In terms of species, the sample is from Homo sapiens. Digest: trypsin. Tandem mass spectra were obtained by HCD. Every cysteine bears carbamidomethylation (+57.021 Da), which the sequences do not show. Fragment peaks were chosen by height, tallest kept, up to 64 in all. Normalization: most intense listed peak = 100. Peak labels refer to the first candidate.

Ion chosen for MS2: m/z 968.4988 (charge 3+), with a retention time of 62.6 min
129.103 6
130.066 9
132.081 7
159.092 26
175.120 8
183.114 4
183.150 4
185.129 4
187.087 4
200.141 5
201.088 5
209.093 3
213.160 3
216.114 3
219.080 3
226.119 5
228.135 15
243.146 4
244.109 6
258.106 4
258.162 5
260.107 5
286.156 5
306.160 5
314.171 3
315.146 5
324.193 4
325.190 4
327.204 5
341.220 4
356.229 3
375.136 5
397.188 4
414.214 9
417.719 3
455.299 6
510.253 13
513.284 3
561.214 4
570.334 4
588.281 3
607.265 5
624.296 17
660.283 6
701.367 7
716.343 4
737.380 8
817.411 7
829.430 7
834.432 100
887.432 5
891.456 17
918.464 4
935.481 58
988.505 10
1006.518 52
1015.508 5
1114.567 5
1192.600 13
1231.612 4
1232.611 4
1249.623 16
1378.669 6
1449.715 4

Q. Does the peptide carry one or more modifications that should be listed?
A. The answer is no.

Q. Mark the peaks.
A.
m/z 175.120: y1
m/z 306.160: y2
m/z 510.253: y4
m/z 624.296: y5
m/z 737.380: y6
m/z 834.432: y7
m/z 417.719: y7(2+)
m/z 935.481: y8
m/z 1006.518: y9
m/z 1192.600: y10
m/z 1249.623: y11
m/z 1378.669: y12
m/z 1449.715: y13
m/z 228.135: b2
m/z 356.229: b3
m/z 455.299: b4
m/z 570.334: b5
m/z 701.367: b6
m/z 829.430: b7
m/z 1015.508: b8
m/z 1114.567: b9
m/z 607.265: y5-NH3
m/z 817.411: y7-NH3
m/z 918.464: y8-NH3
m/z 988.505: y9-H2O
m/z 1231.612: y11-H2O
m/z 716.343: y13-H2O(2+)
m/z 200.141: a2
m/z 185.129: int LA
m/z 201.088: int AE
m/z 213.160: int VL
m/z 216.114: int GW-CO
m/z 243.146: int NK
m/z 244.109: int GW
m/z 258.162: int WV-CO
m/z 260.107: int MQ
m/z 286.156: int WV
m/z 314.171: int LAE
m/z 315.146: int QW
m/z 325.190: int PLN
m/z 327.204: int VQV
m/z 341.220: int QVL
m/z 375.136: int DMQ
m/z 414.214: int QWV
m/z 513.284: int WVQV
m/z 561.214: int DMQW
m/z 159.092: imm. W
m/z 1232.611: y11-H2O iso1

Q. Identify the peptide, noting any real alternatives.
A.
  INKVDMQWVQVLAEGWATPLNGFMR: 99%

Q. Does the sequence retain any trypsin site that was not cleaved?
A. No cut occurred after K3, so the count is 1.

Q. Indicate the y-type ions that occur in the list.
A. y1, y2, y4, y5, y6, y7, y8, y9, y10, y11, y12 and y13.

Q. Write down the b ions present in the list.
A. b2, b3, b4, b5, b6, b7, b8 and b9.

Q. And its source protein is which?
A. Bifunctional 3'-phosphoadenosine 5'-phosphosulfate synthase 1 (PAPSS1, O43252), residues 259 to 283.